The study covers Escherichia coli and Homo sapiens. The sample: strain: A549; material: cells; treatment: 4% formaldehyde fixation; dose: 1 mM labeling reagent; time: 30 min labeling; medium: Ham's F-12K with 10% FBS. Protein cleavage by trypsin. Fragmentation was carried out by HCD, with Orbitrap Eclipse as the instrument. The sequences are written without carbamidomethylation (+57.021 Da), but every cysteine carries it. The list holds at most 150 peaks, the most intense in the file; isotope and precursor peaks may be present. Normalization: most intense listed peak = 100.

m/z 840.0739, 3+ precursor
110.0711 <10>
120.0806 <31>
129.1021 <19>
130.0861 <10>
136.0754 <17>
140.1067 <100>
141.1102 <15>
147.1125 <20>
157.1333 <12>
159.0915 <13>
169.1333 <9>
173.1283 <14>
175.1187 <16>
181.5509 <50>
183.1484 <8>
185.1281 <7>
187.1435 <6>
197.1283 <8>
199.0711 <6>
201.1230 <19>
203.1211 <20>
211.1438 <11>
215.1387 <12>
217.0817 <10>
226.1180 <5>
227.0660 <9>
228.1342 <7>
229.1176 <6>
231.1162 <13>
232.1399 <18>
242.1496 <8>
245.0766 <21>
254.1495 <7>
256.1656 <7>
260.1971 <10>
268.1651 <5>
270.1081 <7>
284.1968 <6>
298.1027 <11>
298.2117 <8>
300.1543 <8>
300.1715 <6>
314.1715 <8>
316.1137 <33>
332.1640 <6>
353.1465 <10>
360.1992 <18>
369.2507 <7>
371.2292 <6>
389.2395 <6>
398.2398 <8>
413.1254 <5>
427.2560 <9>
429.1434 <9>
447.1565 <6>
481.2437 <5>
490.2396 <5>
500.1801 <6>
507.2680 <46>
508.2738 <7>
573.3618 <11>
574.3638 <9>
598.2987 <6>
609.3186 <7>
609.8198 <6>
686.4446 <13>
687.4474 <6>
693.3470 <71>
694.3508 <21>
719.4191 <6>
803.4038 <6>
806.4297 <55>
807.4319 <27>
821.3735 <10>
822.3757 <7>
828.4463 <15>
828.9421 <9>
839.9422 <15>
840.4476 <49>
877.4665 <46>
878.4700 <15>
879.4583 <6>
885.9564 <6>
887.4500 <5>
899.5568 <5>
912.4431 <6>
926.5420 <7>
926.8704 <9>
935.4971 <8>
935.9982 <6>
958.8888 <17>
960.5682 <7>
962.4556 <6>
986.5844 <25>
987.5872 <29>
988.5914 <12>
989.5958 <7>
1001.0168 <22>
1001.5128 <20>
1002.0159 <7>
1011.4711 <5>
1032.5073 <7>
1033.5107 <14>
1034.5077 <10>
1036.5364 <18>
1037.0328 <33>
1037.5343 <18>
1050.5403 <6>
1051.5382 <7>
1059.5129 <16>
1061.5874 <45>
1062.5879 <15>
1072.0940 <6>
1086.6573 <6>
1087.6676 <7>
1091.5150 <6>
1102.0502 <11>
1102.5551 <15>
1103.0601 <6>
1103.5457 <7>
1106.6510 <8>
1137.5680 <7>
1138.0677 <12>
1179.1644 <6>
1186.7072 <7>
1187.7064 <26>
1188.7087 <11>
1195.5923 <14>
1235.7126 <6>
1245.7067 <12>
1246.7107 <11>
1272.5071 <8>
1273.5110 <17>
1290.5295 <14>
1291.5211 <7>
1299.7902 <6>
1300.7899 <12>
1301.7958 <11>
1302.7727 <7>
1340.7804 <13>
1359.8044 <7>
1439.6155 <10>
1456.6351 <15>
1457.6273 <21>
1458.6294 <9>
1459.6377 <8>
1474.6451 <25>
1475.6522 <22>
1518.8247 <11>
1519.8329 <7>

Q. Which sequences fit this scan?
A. EDAMAMVDHCLK(+56.03)K(+56.03)ALWFQGR, probability 90%

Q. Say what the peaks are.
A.
imm. H 110.0711
imm. F 120.0806
int AL-CO 157.1333
imm. W 159.0915
y1 175.1187
int AL 185.1281
int MV-CO 203.1211
a2 217.0817
b2-H2O 227.0660
int MV 231.1162
y2 232.1399
b2 245.0766
int K(+56.03)A 256.1656
b3-H2O 298.1027
int LK(+56.03) 298.2117
int LW 300.1715
b3 316.1137
y3 360.1992
int K(+56.03)K(+56.03) 369.2507
int DHC 413.1254
b4-H2O 429.1434
b4 447.1565
y4-NH3 490.2396
b5-H2O 500.1801
y4 507.2680
y4 iso1 508.2738
y5 693.3470
y5 iso1 694.3508
y6 806.4297
y6 iso1 807.4319
b13++ 821.3735
y12++ 828.4463
y12++ iso1 828.9421
y7 877.4665
y7 iso1 878.4700
y13++ 885.9564
y14++ 935.4971
y14++ iso1 935.9982
y15++ 1001.0168
y15++ iso1 1001.5128
y15++ iso2 1002.0159
y16++ 1036.5364
y16++ iso1 1037.0328
y16++ iso2 1037.5343
y8 1061.5874
y8 iso1 1062.5879
y17++ 1102.0502
y17++ iso1 1102.5551
y17++ iso2 1103.0601
y18++ 1137.5680
y18++ iso1 1138.0677
y9 1245.7067
y9 iso1 1246.7107
b11 1273.5110
b12-H2O 1439.6155
b12 1457.6273
b12 iso1 1458.6294
b12 iso2 1459.6377
y11 1518.8247
y11 iso1 1519.8329

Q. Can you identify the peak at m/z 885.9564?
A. That peak, m/z 885.9564, is y13++: the last 13 residues (DHCLKKALWFQGR), charge 2+.

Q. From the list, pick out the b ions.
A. b2, b3, b4, b11, b12 and b13.